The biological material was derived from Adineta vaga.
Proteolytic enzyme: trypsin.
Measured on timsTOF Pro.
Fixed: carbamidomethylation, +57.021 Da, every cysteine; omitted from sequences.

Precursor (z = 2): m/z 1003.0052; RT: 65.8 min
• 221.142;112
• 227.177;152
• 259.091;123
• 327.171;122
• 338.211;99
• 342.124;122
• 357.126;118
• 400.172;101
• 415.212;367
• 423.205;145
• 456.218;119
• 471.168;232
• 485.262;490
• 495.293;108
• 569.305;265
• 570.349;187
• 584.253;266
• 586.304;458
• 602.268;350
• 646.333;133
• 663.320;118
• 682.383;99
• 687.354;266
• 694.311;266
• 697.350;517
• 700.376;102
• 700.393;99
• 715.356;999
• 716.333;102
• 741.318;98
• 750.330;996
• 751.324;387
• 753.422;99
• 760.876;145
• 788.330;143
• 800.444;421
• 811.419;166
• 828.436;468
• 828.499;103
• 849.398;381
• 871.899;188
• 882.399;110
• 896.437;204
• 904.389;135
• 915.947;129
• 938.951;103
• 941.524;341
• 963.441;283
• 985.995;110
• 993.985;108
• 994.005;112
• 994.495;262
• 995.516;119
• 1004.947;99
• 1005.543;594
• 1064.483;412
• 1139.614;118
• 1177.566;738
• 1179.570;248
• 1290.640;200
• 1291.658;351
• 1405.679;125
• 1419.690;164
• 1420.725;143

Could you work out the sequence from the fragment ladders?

The 2+ precursor ion, m/z 1003.0052, has neutral mass 2003.996 Da.

Reading the y ions from the C-terminus, with water plus a proton (19.018) as the start:
y ion 415.212: +396.194 = a gap, left open
y ion 750.330: +335.118 = a gap, left open
y ion 849.398: +99.068 = V
y ion 963.441: +114.043 = N
y ion 1064.483: +101.042 = T
y ion 1177.566: +113.083 = L/I
y ion 1290.640: +113.074 = L/I
y ion 1419.690: +129.050 = E
Mass difference, last y ion to MH+: 585.31 = a gap, left open

b ladder, starting at 1.007 for a proton, read from the N-terminus:
b2 227.177: +226.170 = perhaps L/I + L/I
b4 485.262: +258.085 = perhaps E + E
b5 586.304: +101.042 = T
b6 715.356: +129.052 = E
b7 828.436: +113.080 = L/I
b8 941.524: +113.088 = L/I

Together the steps give <gap 226.170><gap 258.085>TELLTNV<gap 335.118><gap 396.194>, with each open stretch written as its mass. L = Leu or Ile.

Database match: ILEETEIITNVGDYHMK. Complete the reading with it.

IL accounts for the 226.170 gap (calc. 226.168).
EE accounts for the 258.085 gap (calc. 258.085).
GDY accounts for the 335.118 gap (calc. 335.112).
HMK accounts for the 396.194 gap (calc. 396.194).
Its calculated mass is 2003.987 Da, and the precursor gives 2003.996.

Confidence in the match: near certain
Annotation: 415.212 y3 | 750.330 y6 | 849.398 y7 | 963.441 y8 | 1064.483 y9 | 1177.566 y10 | 1290.640 y11 | 1419.690 y12 | 760.876 y13(2+) | 227.177 b2 | 485.262 b4 | 586.304 b5 | 715.356 b6 | 828.436 b7 | 941.524 b8 | 338.211 b3-H2O | 697.350 b6-H2O | 687.354 a6 | 800.444 a7 | 994.005 parent-H2O(2+) | 994.495 parent-NH3(2+) | 259.091 int EE